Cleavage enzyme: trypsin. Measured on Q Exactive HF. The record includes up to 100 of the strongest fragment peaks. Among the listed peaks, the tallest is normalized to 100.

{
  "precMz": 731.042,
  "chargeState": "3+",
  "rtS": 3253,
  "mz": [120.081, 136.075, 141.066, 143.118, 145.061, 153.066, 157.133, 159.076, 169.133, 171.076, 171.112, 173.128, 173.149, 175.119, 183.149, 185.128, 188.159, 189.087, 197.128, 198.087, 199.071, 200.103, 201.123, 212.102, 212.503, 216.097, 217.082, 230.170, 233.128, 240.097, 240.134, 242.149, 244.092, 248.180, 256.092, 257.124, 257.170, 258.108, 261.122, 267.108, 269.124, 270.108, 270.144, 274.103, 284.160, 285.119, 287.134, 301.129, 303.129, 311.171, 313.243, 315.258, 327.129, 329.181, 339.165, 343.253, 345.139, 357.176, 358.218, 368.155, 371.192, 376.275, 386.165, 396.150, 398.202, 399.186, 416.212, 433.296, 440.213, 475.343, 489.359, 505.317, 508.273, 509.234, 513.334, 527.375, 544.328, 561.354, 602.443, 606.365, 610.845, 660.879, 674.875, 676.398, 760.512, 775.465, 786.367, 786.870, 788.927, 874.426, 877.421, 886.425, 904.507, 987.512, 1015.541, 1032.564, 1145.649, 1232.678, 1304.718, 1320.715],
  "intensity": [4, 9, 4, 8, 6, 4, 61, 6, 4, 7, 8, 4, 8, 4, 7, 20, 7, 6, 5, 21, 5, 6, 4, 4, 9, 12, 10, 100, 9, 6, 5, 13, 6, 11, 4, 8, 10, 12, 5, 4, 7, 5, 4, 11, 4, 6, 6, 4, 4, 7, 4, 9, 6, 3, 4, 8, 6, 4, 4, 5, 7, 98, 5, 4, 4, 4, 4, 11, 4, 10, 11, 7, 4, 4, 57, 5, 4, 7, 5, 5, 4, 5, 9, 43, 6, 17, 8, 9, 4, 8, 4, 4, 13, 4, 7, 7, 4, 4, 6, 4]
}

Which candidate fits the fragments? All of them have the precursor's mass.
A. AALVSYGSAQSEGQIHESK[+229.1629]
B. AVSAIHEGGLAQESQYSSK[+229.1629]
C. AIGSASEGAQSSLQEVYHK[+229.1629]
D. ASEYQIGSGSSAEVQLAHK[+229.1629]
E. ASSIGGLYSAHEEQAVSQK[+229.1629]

C: AIGSASEGAQSSLQEVYHK[+229.1629]. Matched b and y fragment ions: 1 for A, 3 for B, 12 for C, 4 for D and 3 for E.

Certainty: 0.95
Fragment ions: intact tag = 230.17, y1 = 376.28, a2 = 157.13, y2 = 513.33, y3 = 676.40, internal GSA-18 = 198.09, b2 = 185.13, y4 = 775.47, b3 = 242.15, y5 = 904.51, internal EGA = 258.11, internal GSA = 216.10, internal SEG = 274.10, y2^2+ = 257.17, imm Y = 136.08, internal GAQ = 257.12, y6-17 = 1015.54, internal LQE = 371.19, b4-18 = 311.17, y6 = 1032.56, internal AQS-18 = 269.12, internal AQS = 287.13, internal EGA-18 = 240.10, internal ASEG = 345.14, internal QSS-18 = 285.12, internal EGAQ = 386.17, internal QEV = 357.18, y8 = 1232.68, y7 = 1145.65, internal QSSL = 416.21, internal SEG-18 = 256.09, internal QEV-18 = 339.17, internal QSS = 303.13, y6-17^2+ = 508.27, b4 = 329.18